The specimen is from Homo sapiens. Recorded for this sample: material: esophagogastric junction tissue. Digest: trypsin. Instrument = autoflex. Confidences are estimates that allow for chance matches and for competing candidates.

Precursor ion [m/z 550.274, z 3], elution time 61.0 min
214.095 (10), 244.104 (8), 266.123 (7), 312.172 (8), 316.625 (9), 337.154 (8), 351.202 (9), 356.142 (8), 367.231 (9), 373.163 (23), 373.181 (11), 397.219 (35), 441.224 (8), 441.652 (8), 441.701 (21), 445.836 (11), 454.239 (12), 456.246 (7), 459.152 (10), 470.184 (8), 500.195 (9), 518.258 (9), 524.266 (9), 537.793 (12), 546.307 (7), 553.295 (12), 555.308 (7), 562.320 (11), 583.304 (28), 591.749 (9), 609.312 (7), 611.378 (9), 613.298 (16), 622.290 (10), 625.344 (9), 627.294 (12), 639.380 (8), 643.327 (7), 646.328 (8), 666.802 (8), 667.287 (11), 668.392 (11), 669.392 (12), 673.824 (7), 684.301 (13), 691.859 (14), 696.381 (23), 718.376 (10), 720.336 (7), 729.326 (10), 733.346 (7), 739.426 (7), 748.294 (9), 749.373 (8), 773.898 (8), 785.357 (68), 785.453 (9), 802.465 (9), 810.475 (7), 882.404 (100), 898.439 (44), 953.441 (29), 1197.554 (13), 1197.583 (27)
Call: PLWWIAPGDETAHR
Confidence: 99%
Modified residues: none
Theoretical neutral mass: 1647.8158 Da
Share of listed intensity explained: 38%
Cleavages seen: 7 of 13
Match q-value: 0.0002
Taxon: Homo sapiens
Precursor neutral mass: 1647.800 Da
Stretches of unproven order: P1-W3, G8-D9, E10-A12, H13-R14
Ions assigned: y2 312.172 | y5 613.298 | y7 785.357 | y8 882.404 | y8++ 441.701 | y9 953.441 | b3 397.219 | b4 583.304 | b5 696.381 | internal PGDET 500.195